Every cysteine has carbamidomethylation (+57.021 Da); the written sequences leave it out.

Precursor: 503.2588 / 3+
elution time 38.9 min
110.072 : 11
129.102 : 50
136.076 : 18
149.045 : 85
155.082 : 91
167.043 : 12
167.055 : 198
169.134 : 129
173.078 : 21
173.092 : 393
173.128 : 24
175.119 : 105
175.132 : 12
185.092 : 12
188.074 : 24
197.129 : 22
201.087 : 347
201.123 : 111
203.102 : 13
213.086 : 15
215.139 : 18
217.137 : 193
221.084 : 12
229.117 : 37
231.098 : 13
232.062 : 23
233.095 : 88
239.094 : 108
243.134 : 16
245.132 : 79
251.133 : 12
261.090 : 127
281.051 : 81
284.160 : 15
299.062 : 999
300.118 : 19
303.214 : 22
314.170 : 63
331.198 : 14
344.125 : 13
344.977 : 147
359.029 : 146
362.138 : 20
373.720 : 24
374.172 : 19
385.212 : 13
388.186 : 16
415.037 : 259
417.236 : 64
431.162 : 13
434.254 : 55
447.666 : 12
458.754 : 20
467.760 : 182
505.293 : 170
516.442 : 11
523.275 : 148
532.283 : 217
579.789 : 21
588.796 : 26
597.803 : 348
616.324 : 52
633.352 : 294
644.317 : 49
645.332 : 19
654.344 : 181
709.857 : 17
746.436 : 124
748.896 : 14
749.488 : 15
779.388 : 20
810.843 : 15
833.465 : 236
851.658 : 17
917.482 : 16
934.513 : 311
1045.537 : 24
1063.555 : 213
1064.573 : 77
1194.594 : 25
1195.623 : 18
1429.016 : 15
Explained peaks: 175.119 -> y1 +R, 303.214 -> y2 +K, 434.254 -> y3 +M, 505.293 -> y4 +A, 633.352 -> y5 +Q, 746.436 -> y6 +I, 373.720 -> y6^2, 833.465 -> y7 +S, 417.236 -> y7^2, 934.513 -> y8 +T, 467.760 -> y8^2, 1063.555 -> y9 +E, 532.283 -> y9^2, 1194.594 -> y10 +M, 597.803 -> y10^2, 654.344 -> y11^2 +I, 201.087 -> b2 +AE, 314.170 -> b3 +I, 616.324 -> y5-NH3, 917.482 -> y8-NH3, 458.754 -> y8-H2O^2, 1045.537 -> y9-H2O, 523.275 -> y9-H2O^2, 588.796 -> y10-H2O^2, 645.332 -> y11-H2O^2, 709.857 -> y12-H2O^2, 173.092 -> a2, 173.128 -> internal SI-CO, 201.123 -> internal SI, 203.102 -> internal ET-CO, 213.086 -> internal ET-H2O, 215.139 -> internal EI-CO, 217.137 -> internal IM-CO, 231.098 -> internal ET, 233.095 -> internal ME-CO, 243.134 -> internal EI, 245.132 -> internal IM, 261.090 -> internal ME, 344.125 -> internal MET-H2O, 362.138 -> internal MET, 374.172 -> internal EIM
Best hit: AEIMETSIQAMKR, probability 99%
Mods: none
Precursor mass error: +0.8 ppm
Matched intensity: 61%
Cleavages seen: 11 of 12
Source protein: Thyroid peroxidase (TPO, P07202)
Neutral mass: 1506.755 Da

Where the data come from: The biological material was derived from Homo sapiens. Dissociation method: HCD.